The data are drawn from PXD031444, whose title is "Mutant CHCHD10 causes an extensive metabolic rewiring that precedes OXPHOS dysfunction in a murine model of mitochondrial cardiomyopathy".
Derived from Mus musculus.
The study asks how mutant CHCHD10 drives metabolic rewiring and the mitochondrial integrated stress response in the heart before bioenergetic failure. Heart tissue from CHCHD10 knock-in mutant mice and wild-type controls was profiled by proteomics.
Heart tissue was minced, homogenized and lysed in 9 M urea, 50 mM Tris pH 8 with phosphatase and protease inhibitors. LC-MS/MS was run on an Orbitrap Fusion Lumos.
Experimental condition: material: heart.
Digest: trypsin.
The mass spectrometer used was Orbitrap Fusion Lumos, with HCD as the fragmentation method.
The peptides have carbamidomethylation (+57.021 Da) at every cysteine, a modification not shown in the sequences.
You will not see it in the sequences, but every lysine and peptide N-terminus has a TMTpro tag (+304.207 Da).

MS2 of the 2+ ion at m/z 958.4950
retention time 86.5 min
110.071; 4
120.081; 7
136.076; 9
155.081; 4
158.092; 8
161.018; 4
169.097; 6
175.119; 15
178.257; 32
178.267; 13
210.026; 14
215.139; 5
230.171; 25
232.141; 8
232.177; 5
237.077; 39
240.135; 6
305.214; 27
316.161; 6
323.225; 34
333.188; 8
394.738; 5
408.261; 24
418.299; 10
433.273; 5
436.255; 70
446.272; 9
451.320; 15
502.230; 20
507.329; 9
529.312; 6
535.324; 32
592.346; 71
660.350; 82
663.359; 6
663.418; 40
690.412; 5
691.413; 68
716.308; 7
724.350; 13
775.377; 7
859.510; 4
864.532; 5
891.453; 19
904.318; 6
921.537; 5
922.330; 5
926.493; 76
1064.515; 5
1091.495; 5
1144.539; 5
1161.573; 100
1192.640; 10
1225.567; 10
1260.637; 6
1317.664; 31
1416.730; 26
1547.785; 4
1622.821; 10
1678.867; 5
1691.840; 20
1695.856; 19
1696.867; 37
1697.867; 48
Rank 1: MVGVPAAFDM[Oxidation]MLTGR (prob. 60%); or MVGVPAAFDMM[Oxidation]LTGR (prob. 40%)
Source protein: Trifunctional enzyme subunit alpha, mitochondrial (Hadha, Q8BMS1)
Taxon: Mus musculus
Marked peaks for the leading candidate: {"y1 +R": 175.119, "y2 +G": 232.141, "y3 +T": 333.188, "y4 +L": 446.272, "y6 +M[Oxidation]M": 724.350, "y11": 1225.567, "b1 +M": 436.255, "b2 +V": 535.324, "b3 +G": 592.346, "b4 +V": 691.413, "b6 +PA": 859.510, "b9 +AFD": 1192.640, "y1-NH3": 158.092, "y3-NH3": 316.161, "y6-CH4SO": 660.350, "y7-CH4SO": 775.377, "y10-CH4SO": 1064.515, "y11-CH4SO": 1161.573, "y12-CH4SO": 1260.637, "y13-CH4SO": 1317.664, "y14-CH4SO": 1416.730, "a1": 408.261, "a2": 507.329, "a4": 663.418, "parent-CH4SO++": 926.493, "int PAA": 240.135, "int PAAFD": 502.230, "imm. F": 120.081, "whole tag": 305.214}